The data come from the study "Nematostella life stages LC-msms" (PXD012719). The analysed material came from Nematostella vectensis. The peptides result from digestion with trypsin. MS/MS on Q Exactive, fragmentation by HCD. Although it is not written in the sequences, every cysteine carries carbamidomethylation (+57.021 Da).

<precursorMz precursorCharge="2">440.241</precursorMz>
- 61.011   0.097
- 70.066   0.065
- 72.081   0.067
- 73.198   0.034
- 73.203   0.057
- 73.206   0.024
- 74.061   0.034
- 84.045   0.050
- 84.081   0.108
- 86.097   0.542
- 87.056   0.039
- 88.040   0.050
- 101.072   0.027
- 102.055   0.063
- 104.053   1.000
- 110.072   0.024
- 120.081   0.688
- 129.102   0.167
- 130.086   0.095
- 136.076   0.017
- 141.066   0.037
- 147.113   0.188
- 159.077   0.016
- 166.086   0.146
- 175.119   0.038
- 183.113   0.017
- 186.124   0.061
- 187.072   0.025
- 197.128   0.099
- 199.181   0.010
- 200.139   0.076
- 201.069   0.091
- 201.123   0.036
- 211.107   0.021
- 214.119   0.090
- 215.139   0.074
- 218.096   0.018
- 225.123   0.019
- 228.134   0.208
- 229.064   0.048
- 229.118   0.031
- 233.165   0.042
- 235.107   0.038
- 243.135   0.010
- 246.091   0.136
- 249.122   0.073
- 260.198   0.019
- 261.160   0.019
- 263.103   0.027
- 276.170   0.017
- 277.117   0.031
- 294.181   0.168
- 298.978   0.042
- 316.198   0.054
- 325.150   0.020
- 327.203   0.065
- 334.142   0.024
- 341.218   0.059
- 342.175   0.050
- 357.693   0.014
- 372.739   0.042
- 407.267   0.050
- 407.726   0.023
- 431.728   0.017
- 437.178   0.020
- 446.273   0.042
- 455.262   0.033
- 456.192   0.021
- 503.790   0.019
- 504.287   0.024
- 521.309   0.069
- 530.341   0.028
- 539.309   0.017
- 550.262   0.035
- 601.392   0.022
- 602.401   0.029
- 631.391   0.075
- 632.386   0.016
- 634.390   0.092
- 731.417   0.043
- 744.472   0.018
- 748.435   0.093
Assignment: MNLNIFK, firm
Modified residues: none
Molecular formula: C40H66N10O10S
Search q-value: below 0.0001
Order not shown by the fragments: none
Matched peaks: 147.113: y1 +K, 294.181: y2 +F, 407.267: y3 +I, 521.309: y4 +N, 261.160: y4^2+, 634.390: y5 +L, 748.435: y6 +N, 246.091: b2 +MN, 129.102: y1-18, 130.086: y1-17, 276.170: y2-18, 504.287: y4-17, 229.064: b2-17, 456.192: b4-17, 218.096: a2, 431.728: parent-17^2+, 200.139: internal NL-28, 228.134: internal NL, 341.218: internal LNI, 342.175: internal NLN, 455.262: internal NLNI, 84.081: imm. K-17, 86.097: imm. L/I, 87.056: imm. N, 104.053: imm. M, 120.081: imm. F